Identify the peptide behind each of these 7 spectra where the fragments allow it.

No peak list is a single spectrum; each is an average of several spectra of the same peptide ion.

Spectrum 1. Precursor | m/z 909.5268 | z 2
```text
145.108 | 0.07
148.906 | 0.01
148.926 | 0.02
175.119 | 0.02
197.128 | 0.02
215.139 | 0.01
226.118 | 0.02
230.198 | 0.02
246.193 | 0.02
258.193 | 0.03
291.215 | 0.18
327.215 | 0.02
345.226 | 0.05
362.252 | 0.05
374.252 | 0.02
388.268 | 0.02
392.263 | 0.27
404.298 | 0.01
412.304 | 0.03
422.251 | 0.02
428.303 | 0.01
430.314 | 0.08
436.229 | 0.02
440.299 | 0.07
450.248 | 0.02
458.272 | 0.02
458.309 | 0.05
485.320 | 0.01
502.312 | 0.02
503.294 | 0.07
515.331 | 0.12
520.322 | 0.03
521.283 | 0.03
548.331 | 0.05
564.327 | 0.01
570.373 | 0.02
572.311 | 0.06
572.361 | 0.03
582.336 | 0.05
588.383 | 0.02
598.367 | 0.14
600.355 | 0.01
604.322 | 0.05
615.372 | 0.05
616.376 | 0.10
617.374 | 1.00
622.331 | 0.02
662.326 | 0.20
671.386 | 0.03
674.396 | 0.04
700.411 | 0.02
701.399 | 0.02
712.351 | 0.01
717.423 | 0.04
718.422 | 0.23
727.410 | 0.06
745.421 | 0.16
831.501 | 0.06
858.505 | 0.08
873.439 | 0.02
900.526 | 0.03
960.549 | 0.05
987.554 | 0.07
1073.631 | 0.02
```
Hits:
#1 (itraq4)-LSLGTELEITPQTK(itraq4), probability 99%
Ion assignments:
- y1, 291.215
- y2, 392.263
- y3, 520.322
- y4, 617.374
- y5, 718.422
- y6, 831.501
- y7, 960.549
- y8, 1073.631
- b1, 258.193
- b2, 345.226
- b3, 458.309
- b4, 515.331
- b5, 616.376
- b6, 745.421
- b7, 858.505
- b8, 987.554
- y2-H2O, 374.252
- y3-H2O, 502.312
- y3-NH3, 503.294
- y5-H2O, 700.411
- y5-NH3, 701.399
- b2-H2O, 327.215
- b3-H2O, 440.299
- b5-H2O, 598.367
- b6-H2O, 727.410
- a1, 230.198
- a3, 430.314
- a5, 588.383
- a6, 717.423
- p-H2O++, 900.526
- IT-H2O internal, 197.128
- IT internal, 215.139
- PQ internal, 226.118
- intact tag, 145.108

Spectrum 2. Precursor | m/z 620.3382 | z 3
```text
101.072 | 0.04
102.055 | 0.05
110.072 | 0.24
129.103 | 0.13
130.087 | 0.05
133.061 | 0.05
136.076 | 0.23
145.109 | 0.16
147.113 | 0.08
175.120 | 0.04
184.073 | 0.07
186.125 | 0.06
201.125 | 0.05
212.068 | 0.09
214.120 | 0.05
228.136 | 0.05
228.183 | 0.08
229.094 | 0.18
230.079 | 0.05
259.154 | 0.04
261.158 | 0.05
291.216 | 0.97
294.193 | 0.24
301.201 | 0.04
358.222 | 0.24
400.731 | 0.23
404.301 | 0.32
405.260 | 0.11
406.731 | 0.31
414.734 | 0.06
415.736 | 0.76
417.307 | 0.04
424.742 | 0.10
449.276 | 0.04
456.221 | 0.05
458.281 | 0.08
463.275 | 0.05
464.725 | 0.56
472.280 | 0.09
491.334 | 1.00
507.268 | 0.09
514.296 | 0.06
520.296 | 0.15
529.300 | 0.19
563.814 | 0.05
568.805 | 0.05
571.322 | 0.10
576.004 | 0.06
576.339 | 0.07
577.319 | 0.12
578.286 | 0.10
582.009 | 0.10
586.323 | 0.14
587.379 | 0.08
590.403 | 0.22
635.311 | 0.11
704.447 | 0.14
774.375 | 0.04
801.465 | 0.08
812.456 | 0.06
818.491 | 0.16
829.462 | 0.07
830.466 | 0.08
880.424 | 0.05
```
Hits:
#1 (itraq4)-K(itraq4)ST(ph)QDINNVSIK(itraq4), probability 65%
#2 (itraq4)-K(itraq4)S(ph)TQDINNVSIK(itraq4), probability 30%
These differ only in where the modification sits.
Ion assignments for the first candidate:
- y1, 291.216
- y2, 404.301
- y3, 491.334
- y4, 590.403
- y5, 704.447
- y6, 818.491
- b1, 417.307
- b5++, 464.725
- b7++, 578.286
- b8++, 635.311
- y6-NH3, 801.465
- b3-H3PO4, 587.379
- b3-H3PO4++, 294.193
- b4-H3PO4++, 358.222
- b5-H3PO4, 830.466
- b5-H3PO4++, 415.736
- b6-H3PO4++, 472.280
- b7-H3PO4++, 529.300
- b8-H3PO4++, 586.323
- NV-CO internal, 186.125
- SI internal, 201.125
- NV internal, 214.120
- IN internal, 228.136
- NN internal, 229.094
- Imm-Q, 101.072
- intact tag, 145.109

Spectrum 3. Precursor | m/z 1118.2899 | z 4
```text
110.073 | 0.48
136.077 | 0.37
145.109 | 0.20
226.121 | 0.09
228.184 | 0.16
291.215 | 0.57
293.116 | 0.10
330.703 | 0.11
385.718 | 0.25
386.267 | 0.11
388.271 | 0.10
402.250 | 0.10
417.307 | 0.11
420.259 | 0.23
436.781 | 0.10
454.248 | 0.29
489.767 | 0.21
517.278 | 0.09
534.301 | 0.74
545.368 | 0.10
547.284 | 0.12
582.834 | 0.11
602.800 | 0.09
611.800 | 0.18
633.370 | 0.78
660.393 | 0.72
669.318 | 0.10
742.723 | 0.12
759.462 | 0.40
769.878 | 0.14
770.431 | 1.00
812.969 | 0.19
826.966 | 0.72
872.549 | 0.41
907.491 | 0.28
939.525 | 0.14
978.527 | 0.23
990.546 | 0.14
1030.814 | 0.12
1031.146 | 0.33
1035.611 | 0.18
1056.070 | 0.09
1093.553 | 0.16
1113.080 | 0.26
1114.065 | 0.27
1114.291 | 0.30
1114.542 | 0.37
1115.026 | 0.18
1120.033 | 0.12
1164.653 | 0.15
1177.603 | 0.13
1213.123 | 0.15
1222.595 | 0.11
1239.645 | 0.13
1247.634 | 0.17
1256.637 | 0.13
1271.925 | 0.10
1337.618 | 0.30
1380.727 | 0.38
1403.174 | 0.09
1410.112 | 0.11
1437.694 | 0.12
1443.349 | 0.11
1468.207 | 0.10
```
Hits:
#1 (itraq4)-K(itraq4)QDVLYETDK(itraq4)PQTMDEASYEETVDEDAHHVNEK(itraq4), probability 99%
Ion assignments:
- y1, 291.215
- y2, 420.259
- y3, 534.301
- y4, 633.370
- y5, 770.431
- y5++, 385.718
- y6, 907.491
- y6++, 454.248
- y7, 978.527
- y7++, 489.767
- y8, 1093.553
- y8++, 547.284
- y9, 1222.595
- y9++, 611.800
- y10, 1337.618
- y10++, 669.318
- y24+++, 1030.814
- b1, 417.307
- b2, 545.368
- b3, 660.393
- b3++, 330.703
- b4, 759.462
- b5, 872.549
- b5++, 436.781
- b6, 1035.611
- b7, 1164.653
- b7++, 582.834
- b9, 1380.727
- b10++, 826.966
- b12++, 939.525
- b15++, 1113.080
- b16++, 1177.603
- b17++, 1213.123
- b18++, 1256.637
- y2-H2O, 402.250
- y3-NH3, 517.278
- y9-H2O++, 602.800
- b18-H2O++, 1247.634
- PQ internal, 226.121
- YE internal, 293.116
- Imm-H, 110.073
- Imm-Y, 136.077
- intact tag, 145.109
- y24+++ M+1, 1031.146

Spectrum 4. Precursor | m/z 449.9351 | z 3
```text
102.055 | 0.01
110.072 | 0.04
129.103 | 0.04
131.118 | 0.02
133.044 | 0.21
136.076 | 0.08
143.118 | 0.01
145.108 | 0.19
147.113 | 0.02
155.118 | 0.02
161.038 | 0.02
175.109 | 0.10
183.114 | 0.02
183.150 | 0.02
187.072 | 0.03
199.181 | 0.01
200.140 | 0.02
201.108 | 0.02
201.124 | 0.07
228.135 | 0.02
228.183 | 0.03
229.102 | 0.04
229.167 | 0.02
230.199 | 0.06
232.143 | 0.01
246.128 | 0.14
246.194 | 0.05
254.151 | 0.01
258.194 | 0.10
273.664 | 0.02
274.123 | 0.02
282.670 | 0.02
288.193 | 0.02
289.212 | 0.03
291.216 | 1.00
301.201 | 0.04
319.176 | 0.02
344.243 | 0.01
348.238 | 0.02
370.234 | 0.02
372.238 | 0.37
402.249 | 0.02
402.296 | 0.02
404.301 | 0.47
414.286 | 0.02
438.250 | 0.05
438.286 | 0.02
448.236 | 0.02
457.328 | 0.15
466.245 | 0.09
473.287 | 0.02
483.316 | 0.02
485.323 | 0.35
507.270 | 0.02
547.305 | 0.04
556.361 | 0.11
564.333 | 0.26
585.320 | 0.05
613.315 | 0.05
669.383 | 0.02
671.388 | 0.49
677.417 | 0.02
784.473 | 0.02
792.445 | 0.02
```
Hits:
#1 (itraq4)-INIADIC(cam)IK(itraq4), probability 99%
Ion assignments:
- y1, 291.216
- y2, 404.301
- y3, 564.333
- y3++, 282.670
- y4, 677.417
- y5, 792.445
- b1, 258.194
- b2, 372.238
- b3, 485.323
- b4, 556.361
- b5, 671.388
- b6, 784.473
- y3-NH3, 547.305
- a1, 230.199
- a2, 344.243
- a3, 457.328
- AD internal, 187.072
- NI-CO internal, 200.140
- NI internal, 228.135
- IC(cam)-CO internal, 246.128
- IC(cam) internal, 274.123
- Imm-C(cam), 133.044
- intact tag, 145.108

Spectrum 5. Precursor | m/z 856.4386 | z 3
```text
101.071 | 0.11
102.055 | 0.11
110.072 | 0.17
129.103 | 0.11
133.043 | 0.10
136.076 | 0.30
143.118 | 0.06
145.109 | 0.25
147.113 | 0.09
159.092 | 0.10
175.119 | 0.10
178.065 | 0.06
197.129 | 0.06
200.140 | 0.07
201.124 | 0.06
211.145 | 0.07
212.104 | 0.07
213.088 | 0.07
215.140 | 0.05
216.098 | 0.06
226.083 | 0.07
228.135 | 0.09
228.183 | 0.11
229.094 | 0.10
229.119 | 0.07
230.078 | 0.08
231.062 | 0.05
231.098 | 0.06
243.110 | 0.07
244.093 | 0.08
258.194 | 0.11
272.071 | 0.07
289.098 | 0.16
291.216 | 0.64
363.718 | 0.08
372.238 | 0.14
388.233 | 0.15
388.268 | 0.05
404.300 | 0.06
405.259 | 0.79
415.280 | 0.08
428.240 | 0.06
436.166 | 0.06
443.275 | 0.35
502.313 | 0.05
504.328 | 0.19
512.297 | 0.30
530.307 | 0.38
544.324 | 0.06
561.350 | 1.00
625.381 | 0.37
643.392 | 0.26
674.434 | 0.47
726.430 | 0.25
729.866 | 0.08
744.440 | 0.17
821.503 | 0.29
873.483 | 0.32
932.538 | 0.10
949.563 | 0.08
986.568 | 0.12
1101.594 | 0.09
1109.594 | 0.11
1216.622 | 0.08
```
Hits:
#1 (itraq4)-LNASLTELDDNQC(cam)QFLGVNK(itraq4), probability 99%
Ion assignments:
- y1, 291.216
- y2, 405.259
- y3, 504.328
- y4, 561.350
- y5, 674.434
- y6, 821.503
- y7, 949.563
- y8, 1109.594
- b1, 258.194
- b2, 372.238
- b3, 443.275
- b4, 530.307
- b5, 643.392
- b6, 744.440
- b7, 873.483
- b8, 986.568
- b9, 1101.594
- b10, 1216.622
- y2-NH3, 388.233
- y4-NH3, 544.324
- y7-NH3, 932.538
- b4-H2O, 512.297
- b5-H2O, 625.381
- b6-H2O, 726.430
- a3, 415.280
- a4, 502.313
- LT-H2O internal, 197.129
- SL internal, 201.124
- TE-H2O internal, 213.088
- LT internal, 215.140
- LD internal, 229.119
- DN internal, 230.078
- DD internal, 231.062
- TE internal, 231.098
- NQ internal, 243.110
- QC(cam) internal, 289.098
- C(cam)QF internal, 436.166
- Imm-Q, 101.071
- Imm-E, 102.055
- Imm-C(cam), 133.043
- intact tag, 145.109

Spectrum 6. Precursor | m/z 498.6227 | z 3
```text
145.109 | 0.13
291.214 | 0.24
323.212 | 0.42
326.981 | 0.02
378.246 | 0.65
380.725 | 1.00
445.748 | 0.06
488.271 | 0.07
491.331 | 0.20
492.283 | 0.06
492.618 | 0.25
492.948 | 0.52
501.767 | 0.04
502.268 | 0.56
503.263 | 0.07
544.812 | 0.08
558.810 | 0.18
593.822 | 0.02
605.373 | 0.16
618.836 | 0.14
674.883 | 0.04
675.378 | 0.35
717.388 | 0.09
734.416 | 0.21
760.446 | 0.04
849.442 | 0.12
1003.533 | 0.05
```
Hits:
#1 (itraq4)-IK(itraq4)DDENLSK(itraq4), probability 99%
Ion assignments:
- y1, 291.214
- y2, 378.246
- y3, 491.331
- y4, 605.373
- y5, 734.416
- y6, 849.442
- y8++, 618.836
- b3++, 323.212
- b4, 760.446
- b4++, 380.725
- b6, 1003.533
- b6++, 502.268
- b7++, 558.810
- y5-NH3, 717.388
- p-H2O+++, 492.618
- p-NH3+++, 492.948
- K(itraq4)DD internal, 503.263
- intact tag, 145.109

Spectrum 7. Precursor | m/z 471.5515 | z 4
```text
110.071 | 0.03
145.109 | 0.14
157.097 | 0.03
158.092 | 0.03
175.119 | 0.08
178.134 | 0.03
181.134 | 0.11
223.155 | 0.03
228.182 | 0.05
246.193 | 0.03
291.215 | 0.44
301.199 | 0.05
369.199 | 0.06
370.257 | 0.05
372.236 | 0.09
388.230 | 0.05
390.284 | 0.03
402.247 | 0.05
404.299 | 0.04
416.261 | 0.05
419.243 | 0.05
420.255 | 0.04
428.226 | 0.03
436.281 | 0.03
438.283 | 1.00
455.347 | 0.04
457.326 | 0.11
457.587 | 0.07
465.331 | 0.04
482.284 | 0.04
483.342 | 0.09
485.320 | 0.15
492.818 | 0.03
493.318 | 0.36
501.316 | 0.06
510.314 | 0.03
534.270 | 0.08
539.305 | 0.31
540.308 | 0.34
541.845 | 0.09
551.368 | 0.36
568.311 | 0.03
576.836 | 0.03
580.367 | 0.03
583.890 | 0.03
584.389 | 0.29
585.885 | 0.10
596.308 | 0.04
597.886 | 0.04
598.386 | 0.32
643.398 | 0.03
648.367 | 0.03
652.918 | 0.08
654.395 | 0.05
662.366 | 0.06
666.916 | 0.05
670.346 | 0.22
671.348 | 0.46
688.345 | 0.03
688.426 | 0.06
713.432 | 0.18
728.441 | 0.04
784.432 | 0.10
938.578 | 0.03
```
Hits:
#1 (itraq4)-INIIDK(itraq4)PIHIFK(itraq4), probability 99%
Ion assignments:
- y1, 291.215
- y2, 438.283
- y3, 551.368
- y4, 688.426
- y7++, 585.885
- y8++, 643.398
- b2, 372.236
- b3, 485.320
- b5, 713.432
- b6++, 493.318
- b7++, 541.845
- b9++, 666.916
- a3, 457.326
- K(itraq4)P internal, 370.257
- DK(itraq4) internal, 388.230
- K(itraq4)PI internal, 483.342
- IDK(itraq4) internal, 501.316
- Imm-H, 110.071
- intact tag, 145.109

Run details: The sample derives from Plasmodium falciparum. Fragmentation by HCD.